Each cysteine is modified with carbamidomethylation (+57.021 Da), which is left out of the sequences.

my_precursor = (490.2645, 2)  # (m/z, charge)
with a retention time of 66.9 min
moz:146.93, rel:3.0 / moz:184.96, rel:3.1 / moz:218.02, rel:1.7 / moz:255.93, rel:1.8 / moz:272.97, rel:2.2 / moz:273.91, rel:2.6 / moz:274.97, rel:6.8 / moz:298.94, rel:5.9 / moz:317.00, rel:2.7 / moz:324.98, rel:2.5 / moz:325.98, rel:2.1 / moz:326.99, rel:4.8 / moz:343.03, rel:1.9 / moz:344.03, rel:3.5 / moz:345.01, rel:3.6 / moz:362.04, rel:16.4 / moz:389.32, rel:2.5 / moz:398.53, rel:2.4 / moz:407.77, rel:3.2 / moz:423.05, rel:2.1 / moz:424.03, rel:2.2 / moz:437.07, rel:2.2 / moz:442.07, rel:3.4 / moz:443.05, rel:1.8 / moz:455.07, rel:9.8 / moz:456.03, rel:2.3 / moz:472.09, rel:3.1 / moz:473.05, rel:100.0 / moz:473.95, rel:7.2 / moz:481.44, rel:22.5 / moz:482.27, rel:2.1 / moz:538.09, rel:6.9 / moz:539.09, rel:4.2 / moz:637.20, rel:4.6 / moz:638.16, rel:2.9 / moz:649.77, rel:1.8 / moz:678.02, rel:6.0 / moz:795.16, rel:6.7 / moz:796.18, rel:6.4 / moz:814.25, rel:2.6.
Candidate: LASAVDTRF 98%
PTMs: none
Elemental formula: C43H70N12O14
Cleavages seen: 5 of 8
Source protein: Phospho-2-dehydro-3-deoxyheptonate aldolase, Trp-sensitive (aroH, Q8X5W4)
Species: Escherichia coli
Measured neutral mass: 978.514 Da
Residues the ladder does not order: L1-A2, S3-A4, T7-R8
Fragment annotation: 481.44 is p-H2O++ | 538.09 is y4+ | 795.16 is y7+ | 637.20 is y5+ | 442.07 is b5+ | 184.96 is b2+ | 814.25 is b8+ | 324.98 is b4-H2O+ | 424.03 is b5-H2O+ | 423.05 is y3+ | 343.03 is b4+

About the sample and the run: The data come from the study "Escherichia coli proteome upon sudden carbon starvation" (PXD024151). Origin (species): Escherichia coli. Experimental condition: material: cells. Digestion: trypsin. MS/MS on LTQ Orbitrap Elite, fragmentation by CID. Fragment masses are of low resolution, good to about 0.5 m/z.